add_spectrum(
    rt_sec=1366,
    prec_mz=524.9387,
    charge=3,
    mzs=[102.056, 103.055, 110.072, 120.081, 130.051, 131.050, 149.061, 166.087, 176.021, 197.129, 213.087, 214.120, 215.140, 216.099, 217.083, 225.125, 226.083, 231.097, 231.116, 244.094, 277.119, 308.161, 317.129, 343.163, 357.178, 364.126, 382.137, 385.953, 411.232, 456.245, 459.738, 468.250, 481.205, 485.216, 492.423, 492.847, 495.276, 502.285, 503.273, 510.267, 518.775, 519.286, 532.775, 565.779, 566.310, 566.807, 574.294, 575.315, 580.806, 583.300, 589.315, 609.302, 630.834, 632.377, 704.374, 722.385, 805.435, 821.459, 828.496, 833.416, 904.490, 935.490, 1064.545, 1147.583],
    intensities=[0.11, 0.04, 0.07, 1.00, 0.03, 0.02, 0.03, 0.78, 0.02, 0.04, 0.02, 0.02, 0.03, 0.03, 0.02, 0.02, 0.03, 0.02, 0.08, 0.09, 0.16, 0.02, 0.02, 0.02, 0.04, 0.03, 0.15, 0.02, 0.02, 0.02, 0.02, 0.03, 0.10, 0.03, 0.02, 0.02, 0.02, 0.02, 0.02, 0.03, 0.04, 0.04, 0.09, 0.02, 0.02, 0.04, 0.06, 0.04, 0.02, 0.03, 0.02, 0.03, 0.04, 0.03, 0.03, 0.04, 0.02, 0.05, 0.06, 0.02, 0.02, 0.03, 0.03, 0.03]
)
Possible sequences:
- DEHVKLVNELTEF (99%)
PTMs: none
Calculated monoisotopic mass: 1571.7831 Da
Error: +7.1 ppm
Intensity explained: 78%
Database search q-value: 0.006
Source protein: Albumin (ALB, P02769)
Protein positions: 61-73
Taxon: Bos taurus
Residues whose order the peaks leave open: D1-H3, T11-E12
Labelled peaks: 166.087 y_1; 382.137 b_3; 481.205 b_4; 609.302 b_5; 722.385 b_6; 821.459 b_7; 411.232 b_7^2; 935.490 b_8; 468.250 b_8^2; 1064.545 b_9; 532.775 b_9^2; 589.315 b_10^2; 277.119 y_2-H2O; 833.416 y_7-H2O; 364.126 b_3-H2O; 704.374 b_6-H2O; 459.738 b_8-NH3^2; 580.806 b_10-NH3^2; 630.834 b_11-H2O^2; 217.083 a_2; 197.129 LT-H2O internal; 213.087 TE-H2O internal; 214.120 VN internal; 215.140 LT internal; 216.099 NE-CO internal; 226.083 NE-H2O internal; 231.097 TE internal; 244.094 NE internal; 343.163 VNE internal; 357.178 NEL internal; 456.245 LVNE internal; 102.056 imm E; 110.072 imm H; 120.081 imm F

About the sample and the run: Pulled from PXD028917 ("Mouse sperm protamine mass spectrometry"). Sample from Mus musculus. Experimental condition: material: sperm; extract: acid-extracted protein, gel band of protamine 1 and 2. The peptides result from digestion with chymotrypsin. What were the spectra measured on? Q Exactive.